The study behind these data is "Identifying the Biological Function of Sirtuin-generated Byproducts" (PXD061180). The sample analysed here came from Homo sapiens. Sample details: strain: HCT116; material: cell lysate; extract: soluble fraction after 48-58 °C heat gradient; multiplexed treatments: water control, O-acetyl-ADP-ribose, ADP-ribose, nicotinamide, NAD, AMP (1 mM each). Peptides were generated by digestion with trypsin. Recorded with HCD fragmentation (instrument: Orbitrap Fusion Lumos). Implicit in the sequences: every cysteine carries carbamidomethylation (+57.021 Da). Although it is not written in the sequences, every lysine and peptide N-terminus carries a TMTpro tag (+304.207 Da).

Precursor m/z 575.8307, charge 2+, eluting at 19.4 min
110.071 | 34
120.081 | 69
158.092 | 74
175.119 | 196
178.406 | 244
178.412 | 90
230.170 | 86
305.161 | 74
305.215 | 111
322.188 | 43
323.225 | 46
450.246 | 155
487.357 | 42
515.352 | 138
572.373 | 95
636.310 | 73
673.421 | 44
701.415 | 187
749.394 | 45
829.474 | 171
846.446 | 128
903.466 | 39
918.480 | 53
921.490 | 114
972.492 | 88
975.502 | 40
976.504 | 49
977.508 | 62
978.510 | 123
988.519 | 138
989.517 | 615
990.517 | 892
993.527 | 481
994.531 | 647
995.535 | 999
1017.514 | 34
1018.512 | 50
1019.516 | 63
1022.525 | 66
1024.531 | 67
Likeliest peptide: PLGEQFR (high, 99%)
Calculated monoisotopic mass: 1149.6467 Da
Precursor mass error: +0.1 ppm
Matched intensity: 22%
Bonds covered: 6 of 6
Source protein: Exportin-5 (XPO5, Q9HAV4)
Identified fragments: 175.119 -> y1 +R, 322.188 -> y2 +F, 450.246 -> y3 +Q, 636.310 -> y5 +GE, 749.394 -> y6 +L, 515.352 -> b2 +PL, 572.373 -> b3 +G, 701.415 -> b4 +E, 829.474 -> b5 +Q, 158.092 -> y1-NH3, 305.161 -> y2-NH3, 487.357 -> a2, 673.421 -> a4, 120.081 -> imm. F, 305.215 -> intact tag